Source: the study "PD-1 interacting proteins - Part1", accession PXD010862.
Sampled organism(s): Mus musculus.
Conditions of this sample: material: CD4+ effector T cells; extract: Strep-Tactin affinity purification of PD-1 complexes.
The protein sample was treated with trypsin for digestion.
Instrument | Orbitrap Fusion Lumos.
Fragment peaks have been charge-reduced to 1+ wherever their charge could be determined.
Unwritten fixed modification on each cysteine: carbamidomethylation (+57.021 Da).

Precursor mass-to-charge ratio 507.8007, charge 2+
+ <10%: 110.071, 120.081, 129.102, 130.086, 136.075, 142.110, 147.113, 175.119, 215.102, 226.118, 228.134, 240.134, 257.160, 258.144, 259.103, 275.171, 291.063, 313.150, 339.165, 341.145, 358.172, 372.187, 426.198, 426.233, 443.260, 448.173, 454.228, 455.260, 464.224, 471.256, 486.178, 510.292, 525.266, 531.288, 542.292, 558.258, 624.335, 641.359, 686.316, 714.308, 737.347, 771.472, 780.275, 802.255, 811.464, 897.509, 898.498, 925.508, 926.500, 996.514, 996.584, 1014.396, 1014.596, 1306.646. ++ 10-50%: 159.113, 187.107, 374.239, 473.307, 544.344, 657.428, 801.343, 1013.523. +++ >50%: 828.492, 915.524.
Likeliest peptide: VSGNLAVVQK (confident)
Monoisotopic mass: 1013.5869 Da
Precursor mass error: -0.1 ppm
Cleavages seen: 9 of 9
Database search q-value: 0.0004
From protein: ArhGAP9 (Arhgap9, Q1HDU4)
Residues: 477-486
Species: Mus musculus
Peaks accounted for: y1 +K (147.113), y2 +Q (275.171), y3 +V (374.239), y4 +V (473.307), y5 +A (544.344), y6 +L (657.428), y7 +N (771.472), y8 +G (828.492), y9 +S (915.524), b2 +VS (187.107), b4 +GN (358.172), b5 +L (471.256), b6 +A (542.292), b7 +V (641.359), y1-H2O (129.102), y1-NH3 (130.086), y2-H2O (257.160), y2-NH3 (258.144), y8-NH3 (811.464), y9-H2O (897.509), y9-NH3 (898.498), b3-H2O (226.118), b4-NH3 (341.145), b5-NH3 (454.228), b6-NH3 (525.266), b7-NH3 (624.335), a2 (159.113), a5 (443.260), precursor (1014.596), int NL (228.134), int SGN (259.103), int SGNL (372.187)